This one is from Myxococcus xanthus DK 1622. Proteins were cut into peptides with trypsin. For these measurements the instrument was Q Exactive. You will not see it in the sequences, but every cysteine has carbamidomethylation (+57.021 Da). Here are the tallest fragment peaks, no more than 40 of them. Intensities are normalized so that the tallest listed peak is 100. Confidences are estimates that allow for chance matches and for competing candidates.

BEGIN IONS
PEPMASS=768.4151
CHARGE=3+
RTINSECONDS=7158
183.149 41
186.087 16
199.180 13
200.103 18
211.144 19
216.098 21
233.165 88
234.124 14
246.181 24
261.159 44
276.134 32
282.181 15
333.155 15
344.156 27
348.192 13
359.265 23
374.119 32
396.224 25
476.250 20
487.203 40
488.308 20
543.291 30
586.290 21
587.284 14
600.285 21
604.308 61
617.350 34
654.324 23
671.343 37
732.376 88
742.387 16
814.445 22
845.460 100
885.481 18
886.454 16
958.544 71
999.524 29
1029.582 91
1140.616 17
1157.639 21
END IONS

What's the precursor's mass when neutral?
Result 2302.223 Da; calc: (m/z − 1.00728) × 3.

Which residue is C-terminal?
Lysine, K.

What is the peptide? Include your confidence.
FLSGAQPIANFQALIDEELVK, 99%

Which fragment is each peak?
246.181 is y2; 359.265 is y3; 488.308 is y4; 617.350 is y5; 732.376 is y6; 845.460 is y7; 958.544 is y8; 1029.582 is y9; 1157.639 is y10; 261.159 is b2; 348.192 is b3; 476.250 is b5; 604.308 is b6; 814.445 is b8; 885.481 is b9; 999.524 is b10; 1140.616 is y10-NH3; 587.284 is b6-NH3; 233.165 is a2; 183.149 is PI-CO internal; 186.087 is AN internal; 200.103 is AQ internal; 211.144 is PI internal; 216.098 is SGA internal; 276.134 is FQ internal; 282.181 is PIA internal; 333.155 is ANF internal; 344.156 is SGAQ internal; 374.119 is DEE internal; 396.224 is PIAN internal; 487.203 is IDEE internal; 543.291 is PIANF internal

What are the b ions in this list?
b2, b3, b5, b6, b8, b9 and b10.

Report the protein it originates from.
DSBA-like thioredoxin domain protein (MXAN_3206, Q1D7G6), residues 100 to 120.

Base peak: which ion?
m/z 845.460 = y7; the last 7 residues (IDEELVK), charge 1+.

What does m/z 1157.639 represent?
m/z 1157.639 is due to y10, that is, the last 10 residues (QALIDEELVK), charge 1+.